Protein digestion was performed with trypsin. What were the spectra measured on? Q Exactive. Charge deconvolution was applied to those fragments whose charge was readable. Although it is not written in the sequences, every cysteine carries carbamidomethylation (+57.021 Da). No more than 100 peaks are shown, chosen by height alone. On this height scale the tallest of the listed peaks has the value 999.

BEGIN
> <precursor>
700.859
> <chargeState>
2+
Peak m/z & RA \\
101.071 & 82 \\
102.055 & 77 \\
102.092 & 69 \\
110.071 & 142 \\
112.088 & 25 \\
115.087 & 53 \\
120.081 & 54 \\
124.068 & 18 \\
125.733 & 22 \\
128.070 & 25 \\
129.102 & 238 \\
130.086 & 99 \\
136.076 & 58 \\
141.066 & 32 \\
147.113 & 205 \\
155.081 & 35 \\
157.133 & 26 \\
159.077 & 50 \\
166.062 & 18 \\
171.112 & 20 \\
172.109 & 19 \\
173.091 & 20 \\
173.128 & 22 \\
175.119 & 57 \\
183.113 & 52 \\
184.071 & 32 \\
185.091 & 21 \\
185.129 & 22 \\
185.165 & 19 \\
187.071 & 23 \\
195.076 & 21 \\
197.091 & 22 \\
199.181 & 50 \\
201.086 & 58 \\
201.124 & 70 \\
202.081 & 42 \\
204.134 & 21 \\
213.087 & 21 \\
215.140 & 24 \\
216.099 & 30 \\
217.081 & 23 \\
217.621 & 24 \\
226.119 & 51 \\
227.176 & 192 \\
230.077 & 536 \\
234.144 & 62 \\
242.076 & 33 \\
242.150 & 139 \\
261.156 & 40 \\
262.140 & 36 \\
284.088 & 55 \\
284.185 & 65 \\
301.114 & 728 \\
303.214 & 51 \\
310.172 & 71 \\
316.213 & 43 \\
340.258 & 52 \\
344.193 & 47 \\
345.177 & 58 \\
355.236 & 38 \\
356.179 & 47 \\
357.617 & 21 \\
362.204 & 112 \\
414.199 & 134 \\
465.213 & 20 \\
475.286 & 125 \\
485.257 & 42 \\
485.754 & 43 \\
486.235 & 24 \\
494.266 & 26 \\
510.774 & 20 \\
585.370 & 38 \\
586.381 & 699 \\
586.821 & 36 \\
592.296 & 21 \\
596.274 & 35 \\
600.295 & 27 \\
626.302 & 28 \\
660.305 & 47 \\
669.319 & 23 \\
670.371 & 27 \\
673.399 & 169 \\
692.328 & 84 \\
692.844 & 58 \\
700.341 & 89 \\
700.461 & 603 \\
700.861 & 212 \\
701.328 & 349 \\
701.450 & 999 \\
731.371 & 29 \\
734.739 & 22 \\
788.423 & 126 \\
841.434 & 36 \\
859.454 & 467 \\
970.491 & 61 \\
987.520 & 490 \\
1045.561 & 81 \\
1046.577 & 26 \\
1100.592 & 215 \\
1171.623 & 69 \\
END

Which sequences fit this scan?
NDALQADEQLRK [0.99]

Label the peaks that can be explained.
101.071 immonium Q | 102.055 immonium E | 112.088 immonium R-NH3 | 129.102 y1-H2O+ | 130.086 y1-NH3+ | 147.113 y1+ | 157.133 int(AL-CO) | 159.077 int(DA-CO) | 185.129 int(AL) | 187.071 int(DA) | 202.081 a2+ | 230.077 b2+ | 242.150 int(LQ) | 284.088 b3-NH3+ | 301.114 b3+ | 303.214 y2+ | 414.199 b4+ | 485.257 y8-H2O++ | 485.754 y8-NH3++ | 494.266 y8++ | 673.399 y5+ | 700.861 precursor++ | 788.423 y6+ | 859.454 y7+ | 970.491 y8-NH3+ | 987.520 y8+

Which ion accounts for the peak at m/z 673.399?
mz=673.399; ion=y5+; description=the last 5 residues (EQLRK), charge 1+

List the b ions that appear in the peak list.
b2, b3 and b4.

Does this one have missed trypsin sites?
1 altogether: after R11.